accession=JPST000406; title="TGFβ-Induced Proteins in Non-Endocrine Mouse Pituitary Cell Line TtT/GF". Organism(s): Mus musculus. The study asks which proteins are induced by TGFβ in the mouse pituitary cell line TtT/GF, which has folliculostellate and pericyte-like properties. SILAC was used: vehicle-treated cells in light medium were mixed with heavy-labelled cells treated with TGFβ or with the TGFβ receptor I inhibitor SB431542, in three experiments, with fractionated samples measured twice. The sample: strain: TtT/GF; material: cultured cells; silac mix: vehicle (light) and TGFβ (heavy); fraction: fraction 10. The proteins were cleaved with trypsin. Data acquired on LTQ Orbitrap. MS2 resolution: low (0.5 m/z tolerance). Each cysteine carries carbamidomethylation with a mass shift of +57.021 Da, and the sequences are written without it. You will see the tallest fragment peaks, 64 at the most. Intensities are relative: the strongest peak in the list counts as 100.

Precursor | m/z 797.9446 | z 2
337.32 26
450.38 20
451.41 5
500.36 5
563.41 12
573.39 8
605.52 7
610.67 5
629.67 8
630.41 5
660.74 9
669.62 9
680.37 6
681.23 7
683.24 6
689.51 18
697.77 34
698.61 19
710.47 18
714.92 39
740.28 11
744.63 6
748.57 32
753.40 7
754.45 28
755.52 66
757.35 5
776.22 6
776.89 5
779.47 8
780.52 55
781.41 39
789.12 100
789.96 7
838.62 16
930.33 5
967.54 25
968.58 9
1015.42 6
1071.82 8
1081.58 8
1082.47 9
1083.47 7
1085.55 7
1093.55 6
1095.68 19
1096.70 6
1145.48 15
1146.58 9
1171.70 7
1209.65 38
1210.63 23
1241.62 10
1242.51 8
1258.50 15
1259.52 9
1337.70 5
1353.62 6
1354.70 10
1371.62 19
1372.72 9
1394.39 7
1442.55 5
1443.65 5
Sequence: VTGQNQEQFLLLAK(+6.02)
Estimated confidence: secure, 99%
Theoretical neutral mass: 1593.8822 Da; Precursor error: -4.7 ppm; Intensity explained: 57%; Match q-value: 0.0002; Protein: COP9 signalosome complex subunit 7a (Cops7a, Q9CZ04); Protein positions: 7-20; Taxon: Mus musculus; Observed mass: 1593.875 Da; Order not shown by the fragments: none
What each peak is:
- 789.12: precursor-H2O++
- 1209.65: y10+
- 697.77: y12++
- 748.57: y13++
- 337.32: y3+
- 967.54: y8+
- 1210.63: y10+ iso1
- 450.38: y4+
- 1095.68: y9+
- 1371.62: b12+
- 710.47: y6+
- 838.62: y7+
- 1145.48: b10+
- 1258.50: b11+
- 563.41: y5+
- 740.28: b7-NH3+
- 1241.62: b11-NH3+
- 1354.70: b12-NH3+
- 1259.52: b11+ iso1
- 1372.72: b12+ iso1
- 968.58: y8+ iso1
- 669.62: y11++
- 1146.58: b10+ iso1
- 1242.51: b11-NH3+ iso1
- 605.52: y10++
- 1096.70: y9+ iso1
- 1015.42: b9-NH3+
- 1353.62: b12-H2O+
- 451.41: y4+ iso1
- 1442.55: b13+
- 500.36: b5+
- 1443.65: b13+ iso1
- 757.35: b7+
- 1337.70: y11+